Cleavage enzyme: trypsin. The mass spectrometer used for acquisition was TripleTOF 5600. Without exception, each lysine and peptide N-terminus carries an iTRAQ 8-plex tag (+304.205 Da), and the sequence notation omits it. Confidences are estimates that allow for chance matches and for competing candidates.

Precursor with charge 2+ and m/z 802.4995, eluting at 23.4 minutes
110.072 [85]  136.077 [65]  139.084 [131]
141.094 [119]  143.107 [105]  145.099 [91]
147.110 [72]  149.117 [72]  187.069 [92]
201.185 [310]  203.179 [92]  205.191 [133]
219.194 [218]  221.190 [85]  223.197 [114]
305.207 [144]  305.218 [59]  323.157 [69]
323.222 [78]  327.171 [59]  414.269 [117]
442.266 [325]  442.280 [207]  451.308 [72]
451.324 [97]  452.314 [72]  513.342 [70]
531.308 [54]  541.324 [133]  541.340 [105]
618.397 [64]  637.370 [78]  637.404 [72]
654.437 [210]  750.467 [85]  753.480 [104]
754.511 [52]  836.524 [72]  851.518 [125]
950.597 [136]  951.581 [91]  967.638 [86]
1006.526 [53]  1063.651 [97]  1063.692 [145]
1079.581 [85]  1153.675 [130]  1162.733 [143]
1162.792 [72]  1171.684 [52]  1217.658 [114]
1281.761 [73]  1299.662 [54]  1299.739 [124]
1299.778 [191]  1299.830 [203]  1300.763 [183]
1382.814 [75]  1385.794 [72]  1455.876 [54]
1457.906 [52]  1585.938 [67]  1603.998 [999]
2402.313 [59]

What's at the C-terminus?
K, lysine.

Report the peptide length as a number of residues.
Peptide length = 9 residues.

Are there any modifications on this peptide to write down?
No modifications to list.

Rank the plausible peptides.
HVLVTLGEK - very strong

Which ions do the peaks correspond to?
mz,ion
1603.998,precursor+
442.266,b(1)+
1162.733,y(8)+
950.597,y(6)+
1153.675,b(8)+
851.518,y(5)+
414.269,a(1)+
541.340,b(2)+
753.480,b(4)+
451.324,y(1)+
1063.651,y(7)+
967.638,b(6)+
110.072,imm H
750.467,y(4)+
637.370,y(3)+
836.524,b(5)-H2O+
513.342,a(2)+